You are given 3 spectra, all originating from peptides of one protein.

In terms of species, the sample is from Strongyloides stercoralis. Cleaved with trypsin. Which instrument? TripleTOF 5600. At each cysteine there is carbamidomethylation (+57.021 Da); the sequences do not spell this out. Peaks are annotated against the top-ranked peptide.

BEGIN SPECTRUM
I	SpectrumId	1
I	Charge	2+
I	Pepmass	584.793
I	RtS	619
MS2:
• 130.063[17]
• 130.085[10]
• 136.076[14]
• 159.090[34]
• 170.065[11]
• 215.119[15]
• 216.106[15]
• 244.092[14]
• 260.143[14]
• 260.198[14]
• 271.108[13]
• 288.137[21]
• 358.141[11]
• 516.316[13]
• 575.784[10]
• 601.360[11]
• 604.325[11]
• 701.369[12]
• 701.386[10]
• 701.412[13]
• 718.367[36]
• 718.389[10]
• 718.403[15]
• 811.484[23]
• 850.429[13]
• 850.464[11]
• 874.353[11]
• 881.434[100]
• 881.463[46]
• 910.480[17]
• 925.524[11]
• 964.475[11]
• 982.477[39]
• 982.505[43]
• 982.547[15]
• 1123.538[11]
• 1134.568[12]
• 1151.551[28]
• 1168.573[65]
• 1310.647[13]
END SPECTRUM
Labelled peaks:
y2 +IK	260.198
y5 +NTE	604.325
y6 +N	718.367
y7 +Y	881.434
y8 +T	982.477
b2 +WT	288.137
y1-NH3	130.085
y8-H2O	964.475
a2	260.143
p-H2O 2+	575.784
imm(Y)	136.076
imm(W)	159.090
Call: WTYNNTEIK - 99%

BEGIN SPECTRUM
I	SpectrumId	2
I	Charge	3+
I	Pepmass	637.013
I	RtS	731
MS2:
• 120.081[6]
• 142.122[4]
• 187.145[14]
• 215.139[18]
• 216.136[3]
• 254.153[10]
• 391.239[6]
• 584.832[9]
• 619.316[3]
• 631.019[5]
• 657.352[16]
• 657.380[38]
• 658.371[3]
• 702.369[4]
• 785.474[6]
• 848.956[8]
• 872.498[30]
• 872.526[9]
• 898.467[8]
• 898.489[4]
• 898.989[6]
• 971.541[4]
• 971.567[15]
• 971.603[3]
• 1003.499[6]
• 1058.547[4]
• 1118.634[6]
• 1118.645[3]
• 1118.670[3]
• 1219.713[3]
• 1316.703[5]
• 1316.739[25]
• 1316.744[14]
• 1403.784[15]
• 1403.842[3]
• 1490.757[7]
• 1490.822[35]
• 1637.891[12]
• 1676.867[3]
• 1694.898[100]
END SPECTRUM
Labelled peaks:
y6	657.380
y7 +K	785.474
y8 +S	872.498
y9 +V	971.567
y10 +F	1118.634
y12 +PT	1316.739
y13 +S	1403.784
y14 +S	1490.822
y15 +F	1637.891
y16 +G	1694.898
y17 2+ +T	898.467
b2 +LT	215.139
y16-H2O	1676.867
b3-H2O	254.153
b14-NH3 2+	702.369
a2	187.145
p-H2O 3+	631.019
internal SK	216.136
imm(F)	120.081
Call: LTGFSSPTFVSKPAINSR - 99%

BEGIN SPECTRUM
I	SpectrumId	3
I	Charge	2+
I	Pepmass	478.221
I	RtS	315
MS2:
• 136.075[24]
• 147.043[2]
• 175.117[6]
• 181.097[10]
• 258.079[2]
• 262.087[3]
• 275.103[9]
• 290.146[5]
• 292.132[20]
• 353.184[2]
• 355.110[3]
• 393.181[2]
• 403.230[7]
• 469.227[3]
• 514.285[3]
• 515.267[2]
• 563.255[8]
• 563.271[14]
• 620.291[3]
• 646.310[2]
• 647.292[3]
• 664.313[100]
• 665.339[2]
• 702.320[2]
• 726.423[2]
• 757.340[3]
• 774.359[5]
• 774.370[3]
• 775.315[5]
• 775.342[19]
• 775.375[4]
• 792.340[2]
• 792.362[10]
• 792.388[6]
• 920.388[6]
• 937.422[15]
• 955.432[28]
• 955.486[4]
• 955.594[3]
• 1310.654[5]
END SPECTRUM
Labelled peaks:
y1 +R	175.117
y2 +D	290.146
y3 +I	403.230
y4 +C	563.255
y5 +T	664.313
y6 +Q	792.362
b2 +YQ	292.132
b3 +T	393.181
y5-H2O	646.310
y5-NH3	647.292
y6-H2O	774.359
y6-NH3	775.342
b2-NH3	275.103
p	955.432
internal TC	262.087
imm(Y)	136.075
Call: YQTCIDR - 99%

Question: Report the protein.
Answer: Ig-like domain-containing protein (A0A0K0E5A6).

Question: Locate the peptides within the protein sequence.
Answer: WTYNNTEIK (41-49), YQTCIDR (54-60), LTGFSSPTFVSKPAINSR (102-119).

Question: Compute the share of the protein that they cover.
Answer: The covered part amounts to 34 of 326 residues (10%).